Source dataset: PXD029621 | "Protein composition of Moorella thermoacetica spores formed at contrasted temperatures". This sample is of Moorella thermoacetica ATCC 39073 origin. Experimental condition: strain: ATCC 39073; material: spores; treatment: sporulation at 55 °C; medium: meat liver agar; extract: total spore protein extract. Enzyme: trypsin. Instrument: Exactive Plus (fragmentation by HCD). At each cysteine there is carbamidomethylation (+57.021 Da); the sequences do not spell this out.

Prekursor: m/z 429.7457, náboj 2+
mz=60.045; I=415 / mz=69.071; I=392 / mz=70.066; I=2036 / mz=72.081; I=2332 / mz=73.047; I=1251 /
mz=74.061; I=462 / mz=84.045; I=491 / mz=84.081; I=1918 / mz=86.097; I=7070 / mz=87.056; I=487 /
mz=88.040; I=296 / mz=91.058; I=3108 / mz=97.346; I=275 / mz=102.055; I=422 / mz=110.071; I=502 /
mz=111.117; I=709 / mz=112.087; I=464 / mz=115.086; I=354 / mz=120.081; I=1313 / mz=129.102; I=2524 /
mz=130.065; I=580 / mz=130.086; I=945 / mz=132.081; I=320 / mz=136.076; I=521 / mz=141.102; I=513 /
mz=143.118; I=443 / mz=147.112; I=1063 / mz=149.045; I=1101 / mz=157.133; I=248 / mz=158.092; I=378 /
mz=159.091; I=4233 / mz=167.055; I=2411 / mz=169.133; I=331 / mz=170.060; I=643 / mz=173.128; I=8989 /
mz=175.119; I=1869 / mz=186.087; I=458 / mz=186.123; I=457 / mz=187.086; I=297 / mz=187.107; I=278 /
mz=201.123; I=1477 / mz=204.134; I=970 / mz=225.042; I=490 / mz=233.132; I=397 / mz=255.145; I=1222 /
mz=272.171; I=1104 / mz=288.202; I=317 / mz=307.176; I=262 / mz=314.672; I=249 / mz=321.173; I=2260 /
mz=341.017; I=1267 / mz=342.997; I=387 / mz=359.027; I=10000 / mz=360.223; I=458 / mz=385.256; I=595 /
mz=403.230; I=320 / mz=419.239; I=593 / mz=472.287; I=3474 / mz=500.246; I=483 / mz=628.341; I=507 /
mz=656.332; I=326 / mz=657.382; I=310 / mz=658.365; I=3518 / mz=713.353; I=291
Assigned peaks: 175.119 [y1 +R], 272.171 [y2 +P], 385.256 [y3 +L], 472.287 [y4 +S], 658.365 [y5 +W], 201.123 [b2 +SL], 158.092 [y1-NH3], 255.145 [y2-NH3], 321.173 [y5-NH3²⁺], 60.045 [a1], 173.128 [a2], 70.066 [imm P], 86.097 [imm L/I], 112.087 [imm R-NH3], 159.091 [imm W]
Shortlist:
#1 SLWSLPR 99%
Modifications: none; Elemental formula: C40H63N11O10; Calculated mass: 857.4759 Da; Share of listed intensity explained: 46%; Bond coverage: 5 of 6; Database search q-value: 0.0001; Neutral mass: 857.477 Da; Residues whose order the peaks leave open: S1-L2